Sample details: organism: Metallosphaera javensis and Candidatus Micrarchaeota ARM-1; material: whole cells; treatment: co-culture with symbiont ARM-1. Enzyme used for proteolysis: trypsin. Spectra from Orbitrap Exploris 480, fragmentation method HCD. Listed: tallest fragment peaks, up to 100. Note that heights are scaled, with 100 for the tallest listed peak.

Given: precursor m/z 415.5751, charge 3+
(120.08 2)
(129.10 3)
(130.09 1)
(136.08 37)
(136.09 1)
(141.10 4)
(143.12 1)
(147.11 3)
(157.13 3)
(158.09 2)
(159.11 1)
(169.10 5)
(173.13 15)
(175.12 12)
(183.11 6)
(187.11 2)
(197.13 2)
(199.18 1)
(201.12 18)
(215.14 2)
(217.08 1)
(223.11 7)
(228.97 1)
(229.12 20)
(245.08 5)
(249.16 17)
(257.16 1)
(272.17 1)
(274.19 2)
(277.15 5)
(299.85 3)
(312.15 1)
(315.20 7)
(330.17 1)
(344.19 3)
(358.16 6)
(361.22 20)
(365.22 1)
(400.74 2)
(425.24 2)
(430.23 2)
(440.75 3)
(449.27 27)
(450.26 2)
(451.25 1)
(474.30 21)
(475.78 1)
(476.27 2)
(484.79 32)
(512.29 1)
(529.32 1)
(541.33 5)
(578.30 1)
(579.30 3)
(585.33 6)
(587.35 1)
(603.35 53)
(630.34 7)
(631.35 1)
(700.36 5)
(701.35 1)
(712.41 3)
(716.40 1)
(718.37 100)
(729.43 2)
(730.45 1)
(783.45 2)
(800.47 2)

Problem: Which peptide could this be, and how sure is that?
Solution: YLAPASITRPR
Conf.: 0.99

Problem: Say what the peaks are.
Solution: 136.08 [Imm-Y], 484.79 [y9++], 449.27 [y8++], 361.22 [y10+++], 249.16 [a2], 175.12 [y1], 541.33 [y10++], 277.15 [b2], 440.75 [y8-NH3++], 299.85 [y8+++], 712.41 [y6-NH3], 400.74 [y7++], 800.47 [y7], 729.43 [y6], 476.27 [y9-NH3++], 158.09 [y1-NH3], 783.45 [y7-NH3], 272.17 [y2], 512.29 [y4-NH3], 365.22 [y6++], 716.40 [b7], 475.78 [y9-H2O++], 529.32 [y4]